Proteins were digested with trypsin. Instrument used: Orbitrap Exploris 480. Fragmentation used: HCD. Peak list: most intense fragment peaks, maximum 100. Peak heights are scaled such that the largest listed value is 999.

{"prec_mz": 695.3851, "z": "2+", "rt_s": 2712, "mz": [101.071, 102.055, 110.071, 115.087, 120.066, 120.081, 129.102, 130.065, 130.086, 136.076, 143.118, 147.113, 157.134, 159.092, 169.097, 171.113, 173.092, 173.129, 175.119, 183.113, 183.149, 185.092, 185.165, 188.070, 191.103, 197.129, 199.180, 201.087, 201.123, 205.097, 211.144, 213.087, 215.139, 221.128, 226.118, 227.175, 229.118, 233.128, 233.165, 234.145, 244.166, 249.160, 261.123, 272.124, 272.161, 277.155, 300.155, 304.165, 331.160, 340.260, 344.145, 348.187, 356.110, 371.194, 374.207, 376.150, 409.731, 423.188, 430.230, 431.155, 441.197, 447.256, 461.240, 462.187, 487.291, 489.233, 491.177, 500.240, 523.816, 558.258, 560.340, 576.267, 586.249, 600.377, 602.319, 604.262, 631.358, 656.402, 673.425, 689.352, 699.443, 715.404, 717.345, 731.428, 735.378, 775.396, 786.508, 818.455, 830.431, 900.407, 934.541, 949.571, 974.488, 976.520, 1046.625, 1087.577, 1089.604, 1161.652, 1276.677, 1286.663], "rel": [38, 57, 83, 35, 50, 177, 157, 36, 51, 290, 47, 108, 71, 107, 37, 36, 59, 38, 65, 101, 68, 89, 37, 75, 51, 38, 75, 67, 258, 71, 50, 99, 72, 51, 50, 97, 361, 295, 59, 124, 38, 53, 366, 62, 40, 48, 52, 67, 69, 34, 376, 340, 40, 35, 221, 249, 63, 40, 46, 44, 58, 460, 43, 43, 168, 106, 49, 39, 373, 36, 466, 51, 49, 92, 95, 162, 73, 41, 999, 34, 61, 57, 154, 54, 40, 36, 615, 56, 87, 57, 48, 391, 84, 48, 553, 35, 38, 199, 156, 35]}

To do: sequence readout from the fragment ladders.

The neutral mass of the precursor (m/z 695.3851, 2+) is 1388.756 Da.

With water plus a proton (19.018) as the starting point, the y ladder from the C-terminus reads:
y1 147.113: +128.095 = K
y2 234.145: +87.032 = S
y3 348.187: +114.042 = N
y4 447.256: +99.069 = V
y5 560.340: +113.084 = L/I
y6 673.425: +113.085 = L/I
y7 786.508: +113.083 = L/I
y8 949.571: +163.063 = Y
y9 1046.625: +97.054 = P
y10 1161.652: +115.027 = D
y11 1276.677: +115.025 = D
From the last y ion to the intact peptide (MH+): 113.09 = L/I

Reading from the N-terminal end, the b series starts at a proton (1.007):
b2 229.118: +228.111 = a mass that would fit D + L/I, or E + V, or M + P
b3 344.145: +115.027 = D
b4 441.197: +97.052 = P
b5 604.262: +163.065 = Y
b6 717.345: +113.083 = L/I
b7 830.431: +113.086 = L/I

The peptide matched here is LDDPYILIVNSK; its mass is calculated as 1388.755 Da. The ladders do not distinguish L from I.

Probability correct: 99%
Annotated peaks: 147.113 -> y1, 234.145 -> y2, 348.187 -> y3, 447.256 -> y4, 560.340 -> y5, 673.425 -> y6, 786.508 -> y7, 949.571 -> y8, 1046.625 -> y9, 523.816 -> y9^2+, 1161.652 -> y10, 1276.677 -> y11, 229.118 -> b2, 344.145 -> b3, 441.197 -> b4, 604.262 -> b5, 717.345 -> b6, 830.431 -> b7, 129.102 -> y1-H2O, 130.086 -> y1-NH3, 331.160 -> y3-NH3, 430.230 -> y4-NH3, 656.402 -> y6-NH3, 423.188 -> b4-H2O, 586.249 -> b5-H2O, 201.123 -> a2, 576.267 -> a5, 689.352 -> a6, 185.092 -> DP-CO internal, 199.180 -> IL-CO internal, 213.087 -> DP internal, 227.175 -> IL internal, 233.128 -> PY-CO internal, 249.160 -> YI-CO internal, 261.123 -> PY internal, 277.155 -> YI internal, 340.260 -> ILI internal, 374.207 -> PYI internal, 376.150 -> DPY internal, 487.291 -> PYIL internal, 489.233 -> DPYI internal, 491.177 -> DDPY internal, 600.377 -> PYILI internal, 699.443 -> PYILIV internal, 136.076 -> Imm-Y